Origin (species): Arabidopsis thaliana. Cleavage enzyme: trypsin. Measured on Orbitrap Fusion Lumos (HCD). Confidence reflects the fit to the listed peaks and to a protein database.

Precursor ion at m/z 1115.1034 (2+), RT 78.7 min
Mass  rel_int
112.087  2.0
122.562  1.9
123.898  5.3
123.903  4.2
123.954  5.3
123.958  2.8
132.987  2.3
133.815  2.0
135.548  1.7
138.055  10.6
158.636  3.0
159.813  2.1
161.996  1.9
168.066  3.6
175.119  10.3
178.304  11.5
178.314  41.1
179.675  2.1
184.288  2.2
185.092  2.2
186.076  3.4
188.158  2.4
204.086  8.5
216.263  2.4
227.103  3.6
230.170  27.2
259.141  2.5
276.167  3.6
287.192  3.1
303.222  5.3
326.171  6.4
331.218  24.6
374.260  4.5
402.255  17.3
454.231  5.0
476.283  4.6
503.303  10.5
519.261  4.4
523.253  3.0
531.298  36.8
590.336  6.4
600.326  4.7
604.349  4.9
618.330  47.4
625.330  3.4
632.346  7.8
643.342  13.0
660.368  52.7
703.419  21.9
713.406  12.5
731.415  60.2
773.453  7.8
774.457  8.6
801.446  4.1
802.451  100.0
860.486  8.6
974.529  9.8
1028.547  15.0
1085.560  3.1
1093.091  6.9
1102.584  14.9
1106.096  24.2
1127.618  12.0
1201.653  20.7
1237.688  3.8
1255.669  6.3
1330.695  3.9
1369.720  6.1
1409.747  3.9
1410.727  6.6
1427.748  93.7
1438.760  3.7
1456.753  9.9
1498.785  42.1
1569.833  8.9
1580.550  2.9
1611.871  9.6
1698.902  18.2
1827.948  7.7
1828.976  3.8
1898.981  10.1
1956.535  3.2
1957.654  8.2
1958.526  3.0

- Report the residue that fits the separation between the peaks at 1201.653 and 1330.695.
  Gap 129.042: glutamate (E), residue mass 129.043.

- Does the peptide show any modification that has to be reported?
  Yep: a TMT 6/10/11-plex tag on the N-terminus.

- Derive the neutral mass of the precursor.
  (m/z − 1.00728) × 2 = 2228.192 Da.

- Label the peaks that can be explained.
  immonium R-NH3 at 112.087; y1 at 175.119; int(PS) at 185.092; int(PE) at 227.103; cleaved tag at 230.170; y2-NH3 at 259.141; y2 at 276.167; a1 at 303.222; int(PEV) at 326.171; b1 at 331.218; a2 at 374.260; b2 at 402.255; int(PEVQ) at 454.231; y4 at 476.283; a3 at 503.303; b3 at 531.298; a4 at 590.336; b4-H2O at 600.326; b4 at 618.330; y6-NH3 at 643.342; y6 at 660.368; a5 at 703.419; b5-H2O at 713.406; b5 at 731.415; y7 at 773.453; a6 at 774.457; b6 at 802.451; y8 at 860.486; y9 at 974.529; b8 at 1028.547; y10-NH3 at 1085.560; y10 at 1102.584; parent-H2O 2+ at 1106.096; b9 at 1127.618; y11 at 1201.653; b10 at 1255.669; y12 at 1330.695; b11 at 1369.720; y13-H2O at 1409.747; y13-NH3 at 1410.727; y13 at 1427.748; b12 at 1456.753; y14 at 1498.785; b13 at 1569.833; y15 at 1611.871; y16 at 1698.902; y17 at 1827.948; y18 at 1898.981

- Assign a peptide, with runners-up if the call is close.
  [TMT6plex]-TAESLAPEVQNSIPSSLTR
Chance of being right: 0.99

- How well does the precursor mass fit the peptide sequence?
  We calculate m/z 1115.0998, so the error is +3.2 ppm.

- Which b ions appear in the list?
  b1, b2, b3, b4, b5, b6, b8, b9, b10, b11, b12 and b13.

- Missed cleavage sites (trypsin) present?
  No, none.